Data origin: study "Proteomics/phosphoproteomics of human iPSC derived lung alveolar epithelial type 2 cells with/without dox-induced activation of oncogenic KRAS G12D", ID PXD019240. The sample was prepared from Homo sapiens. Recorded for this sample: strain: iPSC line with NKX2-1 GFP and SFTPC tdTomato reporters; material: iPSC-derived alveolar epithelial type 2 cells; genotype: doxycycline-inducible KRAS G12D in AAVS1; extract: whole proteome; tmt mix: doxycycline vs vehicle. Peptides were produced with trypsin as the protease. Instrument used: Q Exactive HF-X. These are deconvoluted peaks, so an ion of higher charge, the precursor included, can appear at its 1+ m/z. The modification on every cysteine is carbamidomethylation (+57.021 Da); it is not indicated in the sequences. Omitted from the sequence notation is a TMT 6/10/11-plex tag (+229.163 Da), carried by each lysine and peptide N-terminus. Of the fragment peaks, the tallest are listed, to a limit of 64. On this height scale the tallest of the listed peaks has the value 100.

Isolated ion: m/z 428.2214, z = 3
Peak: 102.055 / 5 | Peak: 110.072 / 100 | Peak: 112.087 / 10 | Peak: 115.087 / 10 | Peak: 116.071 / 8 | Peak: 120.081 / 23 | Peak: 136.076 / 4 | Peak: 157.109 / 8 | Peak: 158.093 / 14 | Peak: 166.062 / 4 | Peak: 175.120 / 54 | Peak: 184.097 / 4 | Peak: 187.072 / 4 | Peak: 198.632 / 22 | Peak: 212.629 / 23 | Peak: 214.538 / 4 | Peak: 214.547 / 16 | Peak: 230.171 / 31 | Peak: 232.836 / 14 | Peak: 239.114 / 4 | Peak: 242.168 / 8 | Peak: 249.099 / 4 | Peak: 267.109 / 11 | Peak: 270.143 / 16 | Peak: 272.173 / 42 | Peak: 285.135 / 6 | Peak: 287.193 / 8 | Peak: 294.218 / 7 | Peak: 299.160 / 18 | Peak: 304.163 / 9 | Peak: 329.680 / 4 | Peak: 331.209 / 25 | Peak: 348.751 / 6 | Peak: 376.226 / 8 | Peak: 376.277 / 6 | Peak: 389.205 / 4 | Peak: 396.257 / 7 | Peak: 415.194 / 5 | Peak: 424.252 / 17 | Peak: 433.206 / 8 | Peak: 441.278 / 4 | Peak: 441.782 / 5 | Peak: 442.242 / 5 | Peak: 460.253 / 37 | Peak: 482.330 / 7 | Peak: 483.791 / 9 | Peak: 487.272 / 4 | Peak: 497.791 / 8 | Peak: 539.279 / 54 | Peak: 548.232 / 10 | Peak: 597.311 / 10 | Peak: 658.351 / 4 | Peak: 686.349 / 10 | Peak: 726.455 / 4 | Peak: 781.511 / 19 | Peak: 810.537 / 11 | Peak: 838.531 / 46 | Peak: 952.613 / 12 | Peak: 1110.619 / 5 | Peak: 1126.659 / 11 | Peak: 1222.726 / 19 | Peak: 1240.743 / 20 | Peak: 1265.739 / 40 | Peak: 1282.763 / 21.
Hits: {"GHDFHEGVR": "almost certain"}
Mods: only the fixed ones
Precursor error: +0.5 ppm
Intensity explained: 53%
Backbone bonds with an ion: 7 of 8
Protein: 3-hydroxyisobutyryl-CoA hydrolase, mitochondrial (HIBCH, Q6NVY1)
Position in protein: 339-347
Protein's organism: Homo sapiens
Precursor neutral mass: 1281.642 Da
Order taken from the database: G7-V8
Marked peaks:
  110.07 imm(H)
  175.12 y1
  539.28 b3
  460.25 y4
  230.17 whole tag
  331.21 y3
  120.08 imm(F)
  212.63 b2^2
  299.16 y5^2
  424.25 b2
  270.14 b3^2
  158.09 y1-NH3
  267.11 int. HE
  112.09 imm(R-NH3)
  597.31 y5
  686.35 b4
  287.19 b1
  157.11 y1-H2O
  396.26 a2
  285.14 int. FH
  442.24 y4-H2O
  102.06 imm(E)
  239.11 int. HE-CO
  658.35 a4
  187.07 int. EG
  249.10 int. HE-H2O